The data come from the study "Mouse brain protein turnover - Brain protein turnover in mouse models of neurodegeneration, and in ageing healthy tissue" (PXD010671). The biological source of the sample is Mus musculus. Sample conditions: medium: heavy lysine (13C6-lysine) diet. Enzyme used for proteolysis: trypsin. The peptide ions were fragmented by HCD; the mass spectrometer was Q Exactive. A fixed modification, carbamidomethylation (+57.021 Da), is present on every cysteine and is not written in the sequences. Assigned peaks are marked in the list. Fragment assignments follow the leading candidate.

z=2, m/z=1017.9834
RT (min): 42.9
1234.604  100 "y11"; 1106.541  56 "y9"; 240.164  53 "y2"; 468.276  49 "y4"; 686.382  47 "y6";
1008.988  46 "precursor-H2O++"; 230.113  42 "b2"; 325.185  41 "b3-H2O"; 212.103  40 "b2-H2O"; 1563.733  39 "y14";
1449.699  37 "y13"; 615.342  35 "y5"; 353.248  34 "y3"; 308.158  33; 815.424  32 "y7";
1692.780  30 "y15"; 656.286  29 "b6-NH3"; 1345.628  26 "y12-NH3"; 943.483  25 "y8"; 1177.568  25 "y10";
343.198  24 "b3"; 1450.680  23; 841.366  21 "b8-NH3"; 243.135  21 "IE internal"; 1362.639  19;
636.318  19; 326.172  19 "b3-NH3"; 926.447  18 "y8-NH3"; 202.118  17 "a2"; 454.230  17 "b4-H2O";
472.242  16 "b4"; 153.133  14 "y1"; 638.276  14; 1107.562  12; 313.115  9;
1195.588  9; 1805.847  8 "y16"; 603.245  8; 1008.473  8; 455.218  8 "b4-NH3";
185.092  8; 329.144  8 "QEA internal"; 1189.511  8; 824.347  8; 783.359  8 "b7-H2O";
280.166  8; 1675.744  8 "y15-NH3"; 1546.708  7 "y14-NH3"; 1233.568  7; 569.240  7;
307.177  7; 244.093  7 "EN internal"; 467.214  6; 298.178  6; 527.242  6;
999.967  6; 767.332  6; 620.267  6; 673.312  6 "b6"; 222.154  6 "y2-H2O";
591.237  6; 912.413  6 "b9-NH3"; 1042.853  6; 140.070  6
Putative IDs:
1. QTIENSQGAYQEAFDISK[Label:13C(6)] [99%]
Mods: a heavy SILAC label on K18 | Chemical formula: C81[13C]6H133N23O33 | Calculated mass: 2033.9637 Da | Mass error: -5.6 ppm | Intensity explained: 80% | Bond coverage: 16 of 17 | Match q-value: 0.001 | Observed mass: 2033.952 Da | Residues the ladder does not order: Q1-T2